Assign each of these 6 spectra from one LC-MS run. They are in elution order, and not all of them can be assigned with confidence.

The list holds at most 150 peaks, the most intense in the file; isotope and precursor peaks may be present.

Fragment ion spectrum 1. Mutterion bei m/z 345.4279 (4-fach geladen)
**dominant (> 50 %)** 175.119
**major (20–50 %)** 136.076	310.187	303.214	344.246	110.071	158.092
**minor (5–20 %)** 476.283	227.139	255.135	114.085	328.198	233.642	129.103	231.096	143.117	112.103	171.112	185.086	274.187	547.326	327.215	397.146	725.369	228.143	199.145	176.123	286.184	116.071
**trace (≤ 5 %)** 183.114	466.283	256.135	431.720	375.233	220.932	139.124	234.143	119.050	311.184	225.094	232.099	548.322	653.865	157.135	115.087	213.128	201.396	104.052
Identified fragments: 104.052 (imm(M)), 110.071 (imm(H)), 136.076 (imm(Y)), 158.092 (y1-17), 175.119 (y1), 176.123 (y1 isotope), 183.114 (b2-17), 233.642 (y3^2+), 234.143 (y3^2+ isotope), 286.184 (y2-17), 303.214 (y2), 397.146 (HSGD internal), 431.720 (y7^2+), 466.283 (y3), 725.369 (y6)
Shortlist:
1. KASMVHSGDYKR (probable)

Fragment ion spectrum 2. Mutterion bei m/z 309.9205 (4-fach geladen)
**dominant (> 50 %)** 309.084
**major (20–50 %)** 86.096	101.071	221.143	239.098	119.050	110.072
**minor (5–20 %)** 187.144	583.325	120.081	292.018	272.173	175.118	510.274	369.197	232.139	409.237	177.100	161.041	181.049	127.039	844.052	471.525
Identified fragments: 86.096 (imm(L/I)), 101.071 (imm(Q)), 110.072 (imm(H)), 120.081 (imm(F)), 175.118 (y1), 232.139 (y2), 369.197 (y3), 583.325 (y5)
Shortlist:
1. IGAQFHTIHGR (probable)

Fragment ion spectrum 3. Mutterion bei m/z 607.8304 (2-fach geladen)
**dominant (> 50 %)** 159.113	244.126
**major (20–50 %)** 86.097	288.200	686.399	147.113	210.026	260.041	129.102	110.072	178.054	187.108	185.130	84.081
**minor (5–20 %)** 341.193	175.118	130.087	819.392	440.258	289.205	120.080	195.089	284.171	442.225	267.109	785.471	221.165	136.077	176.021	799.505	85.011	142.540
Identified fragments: 84.081 (imm(K-17)), 110.072 (imm(H)), 120.080 (imm(F)), 129.102 (y1-18), 130.087 (y1-17), 147.113 (y1), 159.113 (a2), 187.108 (b2), 195.089 (GH internal), 284.171 (y2), 341.193 (y3), 440.258 (y4), 686.399 (y6), 785.471 (y7)
Shortlist:
1. SVDQVFVVGHK (confident)

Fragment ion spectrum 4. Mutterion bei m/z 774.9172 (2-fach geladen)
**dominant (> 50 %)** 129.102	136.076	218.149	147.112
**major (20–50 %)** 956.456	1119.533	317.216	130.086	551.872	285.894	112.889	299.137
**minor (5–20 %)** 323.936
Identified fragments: 129.102 (y1-18), 130.086 (y1-17), 136.076 (imm(Y)), 147.112 (y1), 218.149 (y2), 317.216 (y3), 956.456 (b8), 1119.533 (b9)
Shortlist:
1. KLDQEQVDYIVAK (probable)

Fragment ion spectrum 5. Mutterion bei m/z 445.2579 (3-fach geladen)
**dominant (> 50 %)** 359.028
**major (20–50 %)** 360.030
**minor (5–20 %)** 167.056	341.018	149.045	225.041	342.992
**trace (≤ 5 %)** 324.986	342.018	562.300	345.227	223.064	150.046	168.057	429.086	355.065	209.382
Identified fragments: 345.227 (y3), 562.300 (b4)
Shortlist:
1. YRELINSLGLR (possible)

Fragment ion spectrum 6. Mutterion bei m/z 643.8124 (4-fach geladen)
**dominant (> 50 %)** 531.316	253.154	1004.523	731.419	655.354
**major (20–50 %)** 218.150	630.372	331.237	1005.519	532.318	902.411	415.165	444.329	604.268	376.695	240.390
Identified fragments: 218.150 (y2), 331.237 (y3), 531.316 (y5), 532.318 (y5 isotope), 630.372 (y6), 655.354 (b5), 731.419 (y7), 902.411 (y16-17^2+)
Shortlist:
1. KFHELPTEFEYTDGM(ox)TVAEIAK (probable)

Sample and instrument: The sample derives from Streptococcus pneumoniae TIGR4. Sample details: strain: TIGR4; material: purified 70S ribosome; extract: in-gel trypsin digest, three gel slices. Proteins were digested with trypsin. Run on Q Exactive HF.